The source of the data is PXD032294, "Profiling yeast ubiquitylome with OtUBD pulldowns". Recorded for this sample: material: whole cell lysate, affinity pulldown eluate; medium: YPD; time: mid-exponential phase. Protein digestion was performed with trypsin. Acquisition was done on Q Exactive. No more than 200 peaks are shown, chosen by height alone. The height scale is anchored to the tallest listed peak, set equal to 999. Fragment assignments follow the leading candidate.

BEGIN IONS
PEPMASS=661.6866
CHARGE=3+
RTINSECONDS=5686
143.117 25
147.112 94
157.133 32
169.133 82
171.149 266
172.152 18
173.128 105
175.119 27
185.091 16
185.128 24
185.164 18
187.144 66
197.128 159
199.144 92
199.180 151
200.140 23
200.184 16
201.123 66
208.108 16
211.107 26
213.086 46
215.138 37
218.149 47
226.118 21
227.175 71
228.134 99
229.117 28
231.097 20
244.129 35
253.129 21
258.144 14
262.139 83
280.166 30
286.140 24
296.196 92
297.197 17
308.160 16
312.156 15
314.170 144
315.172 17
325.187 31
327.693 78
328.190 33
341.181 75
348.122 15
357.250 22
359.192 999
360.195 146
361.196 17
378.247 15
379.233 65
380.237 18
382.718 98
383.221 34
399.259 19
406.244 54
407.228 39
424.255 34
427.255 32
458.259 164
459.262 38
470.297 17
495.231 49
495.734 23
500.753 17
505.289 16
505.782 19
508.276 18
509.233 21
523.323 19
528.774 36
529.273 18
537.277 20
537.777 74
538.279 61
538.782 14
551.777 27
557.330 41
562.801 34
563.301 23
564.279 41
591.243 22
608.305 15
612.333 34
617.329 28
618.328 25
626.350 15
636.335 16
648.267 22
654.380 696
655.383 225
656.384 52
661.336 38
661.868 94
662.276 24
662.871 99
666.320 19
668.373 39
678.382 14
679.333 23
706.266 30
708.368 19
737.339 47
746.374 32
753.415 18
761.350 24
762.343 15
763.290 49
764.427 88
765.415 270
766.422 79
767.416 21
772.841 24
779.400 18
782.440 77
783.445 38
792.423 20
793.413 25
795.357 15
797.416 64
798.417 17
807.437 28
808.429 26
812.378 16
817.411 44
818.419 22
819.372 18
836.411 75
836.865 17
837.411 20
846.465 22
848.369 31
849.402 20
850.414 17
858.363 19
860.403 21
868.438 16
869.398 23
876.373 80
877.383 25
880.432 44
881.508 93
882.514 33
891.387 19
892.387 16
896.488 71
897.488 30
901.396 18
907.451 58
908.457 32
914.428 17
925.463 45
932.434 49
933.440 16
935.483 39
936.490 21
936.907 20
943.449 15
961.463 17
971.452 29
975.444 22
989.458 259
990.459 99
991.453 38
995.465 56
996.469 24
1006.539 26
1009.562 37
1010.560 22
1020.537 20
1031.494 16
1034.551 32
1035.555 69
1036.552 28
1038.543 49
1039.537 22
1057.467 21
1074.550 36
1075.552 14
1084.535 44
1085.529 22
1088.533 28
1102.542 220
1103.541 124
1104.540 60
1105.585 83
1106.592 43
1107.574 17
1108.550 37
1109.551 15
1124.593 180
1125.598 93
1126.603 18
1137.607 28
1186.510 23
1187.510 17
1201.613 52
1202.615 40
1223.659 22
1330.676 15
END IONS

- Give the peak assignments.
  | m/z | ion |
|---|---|
| 147.112 | y1 |
| 169.133 | internal PV-28 |
| 171.149 | internal VV-28 |
| 172.152 | internal VV-28 iso1 |
| 185.091 | internal PD-28 |
| 197.128 | internal PV |
| 199.144 | internal VV |
| 199.180 | a2 |
| 200.140 | internal VQ-28 |
| 200.184 | a2 iso1 |
| 201.123 | internal LD-28 |
| 213.086 | internal PD |
| 226.118 | internal QP |
| 227.175 | b2 |
| 228.134 | internal VQ |
| 229.117 | internal LD |
| 244.129 | y2-18 |
| 262.139 | y2 |
| 286.140 | internal DGL |
| 296.196 | internal PVV |
| 297.197 | internal PVV iso1 |
| 312.156 | internal VPD |
| 325.187 | internal VQP |
| 327.693 | y6^2 |
| 341.181 | y3-18 |
| 348.122 | internal M[Oxidation]EA |
| 359.192 | y3 |
| 360.195 | y3 iso1 |
| 361.196 | y3 iso2 |
| 382.718 | y7-18^2 |
| 383.221 | y7-18^2 iso1 |
| 424.255 | internal VQPV |
| 458.259 | y4 |
| 459.262 | y4 iso1 |
| 470.297 | b4 |
| 495.231 | b9^2 |
| 495.734 | b9^2 iso1 |
| 508.276 | internal PVVPD |
| 551.777 | b10^2 |
| 557.330 | y5 |
| 617.329 | b5 |
| 654.380 | y6 |
| 655.383 | y6 iso1 |
| 656.384 | y6 iso2 |
| 746.374 | b6 |
| 753.415 | b7-64 |
| 764.427 | y7-18 |
| 765.415 | y7-17 |
| 766.422 | y7-17 iso1 |
| 782.440 | y7 |
| 783.445 | y7 iso1 |
| 817.411 | b7 |
| 818.419 | b7 iso1 |
| 868.438 | b8-64 |
| 881.508 | y8 |
| 882.514 | y8 iso1 |
| 914.428 | b8-18 |
| 925.463 | b9-64 |
| 932.434 | b8 |
| 933.440 | b8 iso1 |
| 935.483 | y17^2 |
| 961.463 | a9 |
| 971.452 | b9-18 |
| 989.458 | b9 |
| 990.459 | b9 iso1 |
| 1038.543 | b10-64 |
| 1074.550 | a10 |
| 1075.552 | a10 iso1 |
| 1084.535 | b10-18 |
| 1102.542 | b10 |
| 1103.541 | b10 iso1 |
| 1104.540 | b10 iso2 |
| 1137.607 | b11-64 |
| 1201.613 | b11 |
| 1202.615 | b11 iso1 |

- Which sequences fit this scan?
  ILDKM[Oxidation]EADGLVQPVVPDK
Certainty: firm, 99%

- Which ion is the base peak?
  What appears at m/z 359.192 is y3, namely the last 3 residues (PDK), charge 1+.